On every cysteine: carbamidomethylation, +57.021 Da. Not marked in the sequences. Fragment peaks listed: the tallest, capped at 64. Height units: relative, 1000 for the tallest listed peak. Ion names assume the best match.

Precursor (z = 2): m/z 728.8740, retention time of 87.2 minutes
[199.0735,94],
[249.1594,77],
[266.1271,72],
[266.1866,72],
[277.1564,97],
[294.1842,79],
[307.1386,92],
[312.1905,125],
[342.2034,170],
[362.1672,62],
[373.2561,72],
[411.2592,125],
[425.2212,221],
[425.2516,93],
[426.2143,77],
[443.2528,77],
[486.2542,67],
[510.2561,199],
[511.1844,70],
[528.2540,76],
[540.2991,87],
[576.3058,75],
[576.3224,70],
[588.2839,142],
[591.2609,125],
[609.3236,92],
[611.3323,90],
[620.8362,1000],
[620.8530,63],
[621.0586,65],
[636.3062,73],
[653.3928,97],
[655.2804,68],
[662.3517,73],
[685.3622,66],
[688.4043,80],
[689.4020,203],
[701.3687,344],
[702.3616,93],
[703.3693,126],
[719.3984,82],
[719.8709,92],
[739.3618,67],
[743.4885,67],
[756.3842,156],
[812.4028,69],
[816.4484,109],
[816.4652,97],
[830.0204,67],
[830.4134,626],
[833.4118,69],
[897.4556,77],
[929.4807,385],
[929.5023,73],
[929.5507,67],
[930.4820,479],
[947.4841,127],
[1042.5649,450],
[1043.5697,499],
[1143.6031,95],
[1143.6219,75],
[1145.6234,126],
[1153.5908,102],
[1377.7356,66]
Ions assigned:
620.84 y10++
830.41 y6+
1043.57 y8+ isotope
1042.56 y8+
929.48 y7+
701.37 y5+
425.22 y3+
510.26 b5-H2O+
342.20 int(LVE)
756.38 b7+
588.28 y4+
312.19 int(PTL)
411.26 int(PTLV)
277.16 y2-NH3+
1143.60 y9+
199.07 b2-H2O+
609.32 b6-H2O+
719.87 precursor-H2O++
540.30 int(PTLVE)
294.18 y2+
443.25 int(TLVE)
662.35 y11-H2O++
812.40 y6-H2O+
Suggested sequence: DTPTLVELYMFK
Estimated probability: 99%
Other contenders: nothing close
Elemental formula: C68H105N13O20S
Theoretical neutral mass: 1455.7320 Da
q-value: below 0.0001

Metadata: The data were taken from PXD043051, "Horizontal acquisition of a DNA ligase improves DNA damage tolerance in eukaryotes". The biological source of the sample is Adineta vaga. Proteins were digested with trypsin. Analysis was carried out on timsTOF Pro.